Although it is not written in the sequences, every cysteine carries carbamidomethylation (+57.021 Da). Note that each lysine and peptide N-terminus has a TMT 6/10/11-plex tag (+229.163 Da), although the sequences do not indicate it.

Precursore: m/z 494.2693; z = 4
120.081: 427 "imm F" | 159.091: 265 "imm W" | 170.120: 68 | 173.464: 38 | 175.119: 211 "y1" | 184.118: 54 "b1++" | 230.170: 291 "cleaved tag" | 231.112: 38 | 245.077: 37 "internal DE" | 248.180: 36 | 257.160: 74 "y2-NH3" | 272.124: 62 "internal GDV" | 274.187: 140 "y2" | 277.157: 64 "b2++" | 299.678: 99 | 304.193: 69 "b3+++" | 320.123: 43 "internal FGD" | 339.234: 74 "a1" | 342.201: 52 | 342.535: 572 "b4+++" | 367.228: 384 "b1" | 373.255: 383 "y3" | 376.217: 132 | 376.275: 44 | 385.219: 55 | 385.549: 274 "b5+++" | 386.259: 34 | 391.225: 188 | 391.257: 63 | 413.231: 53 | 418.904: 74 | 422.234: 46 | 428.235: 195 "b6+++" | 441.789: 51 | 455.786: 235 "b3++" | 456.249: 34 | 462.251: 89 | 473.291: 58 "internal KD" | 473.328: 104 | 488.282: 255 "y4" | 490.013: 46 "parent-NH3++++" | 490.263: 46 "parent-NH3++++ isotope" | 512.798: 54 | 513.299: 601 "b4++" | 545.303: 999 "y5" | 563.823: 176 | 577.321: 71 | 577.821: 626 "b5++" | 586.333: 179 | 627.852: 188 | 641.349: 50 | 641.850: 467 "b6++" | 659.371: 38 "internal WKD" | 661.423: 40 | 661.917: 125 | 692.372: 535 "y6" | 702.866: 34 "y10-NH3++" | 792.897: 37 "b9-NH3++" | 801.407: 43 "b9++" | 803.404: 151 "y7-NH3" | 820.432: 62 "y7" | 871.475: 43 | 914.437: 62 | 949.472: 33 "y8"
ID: HWKDEQFGDVVR, probability 99%
Theoretical neutral mass: 1973.0525 Da | Error: -2.2 ppm | Bonds covered: 11 of 11 | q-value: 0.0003 | Protein match: Putative FAD binding protein (CTHT_0003860, G0RZR1) | Residues: 363-374 | Measured neutral mass: 1973.048 Da | Order taken from the database: none

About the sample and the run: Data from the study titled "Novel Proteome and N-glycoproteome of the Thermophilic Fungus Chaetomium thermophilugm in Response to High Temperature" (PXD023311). The sample is from Thermochaetoides thermophila. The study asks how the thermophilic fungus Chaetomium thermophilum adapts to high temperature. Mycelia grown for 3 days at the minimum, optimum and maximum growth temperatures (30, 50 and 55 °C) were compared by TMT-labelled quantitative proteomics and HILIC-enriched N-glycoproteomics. Experimental condition: strain: CGMCC 3.17990; material: mycelium; medium: CCM medium; time: 3 days growth; temperature: 30, 50 and 55 °C mixed in one TMT set; fraction: 18. The sample was digested using trypsin. Precursors were fragmented using HCD; instrument: Q Exactive Plus.